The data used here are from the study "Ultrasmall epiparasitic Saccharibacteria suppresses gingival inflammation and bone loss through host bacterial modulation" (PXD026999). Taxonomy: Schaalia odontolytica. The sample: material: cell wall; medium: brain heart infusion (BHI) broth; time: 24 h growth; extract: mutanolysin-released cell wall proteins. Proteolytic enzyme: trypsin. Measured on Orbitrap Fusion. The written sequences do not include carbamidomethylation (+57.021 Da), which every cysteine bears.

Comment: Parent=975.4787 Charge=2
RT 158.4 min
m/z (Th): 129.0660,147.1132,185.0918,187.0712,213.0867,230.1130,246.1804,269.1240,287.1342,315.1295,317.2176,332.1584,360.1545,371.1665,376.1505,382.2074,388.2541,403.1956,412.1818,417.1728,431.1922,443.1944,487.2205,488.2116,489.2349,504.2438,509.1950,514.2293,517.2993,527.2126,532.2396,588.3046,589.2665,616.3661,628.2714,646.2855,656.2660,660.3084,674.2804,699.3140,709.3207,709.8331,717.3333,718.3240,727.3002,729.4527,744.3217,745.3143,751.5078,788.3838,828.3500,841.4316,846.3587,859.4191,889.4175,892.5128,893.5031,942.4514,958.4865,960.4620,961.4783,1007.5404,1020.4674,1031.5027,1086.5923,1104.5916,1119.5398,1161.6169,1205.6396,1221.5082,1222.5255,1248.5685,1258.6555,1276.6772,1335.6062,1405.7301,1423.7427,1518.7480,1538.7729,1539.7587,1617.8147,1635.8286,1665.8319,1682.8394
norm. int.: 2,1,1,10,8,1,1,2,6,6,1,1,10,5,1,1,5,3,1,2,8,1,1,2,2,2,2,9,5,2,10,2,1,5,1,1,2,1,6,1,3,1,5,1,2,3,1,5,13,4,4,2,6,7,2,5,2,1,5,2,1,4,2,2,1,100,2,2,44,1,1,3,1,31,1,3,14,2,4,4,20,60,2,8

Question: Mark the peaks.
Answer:
y1 +K: 147.1132
y2 +V: 246.1804
y3 +A: 317.2176
y4 +A: 388.2541
y5 +E: 517.2993
y6 +V: 616.3661
y7 +I: 729.4527
y8 +Y: 892.5128
y9 +D: 1007.5404
y10 +P: 1104.5916
y11 +T: 1205.6396
y12 +A: 1276.6772
y13 +F: 1423.7427
y14 +D: 1538.7729
y15 +P: 1635.8286
b2 +GA: 129.0660
b4 +GE: 315.1295
b5 +P: 412.1818
b6 +D: 527.2126
b7 +F: 674.2804
b8 +A: 745.3143
b9 +T: 846.3587
b12 +PDY: 1221.5082
y10-H2O: 1086.5923
y12-H2O: 1258.6555
y13-H2O: 1405.7301
y15-H2O: 1617.8147
b6-H2O: 509.1950
b7-H2O: 656.2660
b8-H2O: 727.3002
b9-H2O: 828.3500
a4: 287.1342
a7: 646.2855
internal-PD-CO: 185.0918
internal-GE: 187.0712
internal-PD: 213.0867
internal-PDF: 360.1545
internal-PDY: 376.1505
internal-PDFA: 431.1922
internal-PDYI: 489.2349
internal-PDFAT: 532.2396
internal-PDYIV: 588.3046

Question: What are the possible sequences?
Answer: GAGEPDFATPDYIVEAAVK, firm, 99%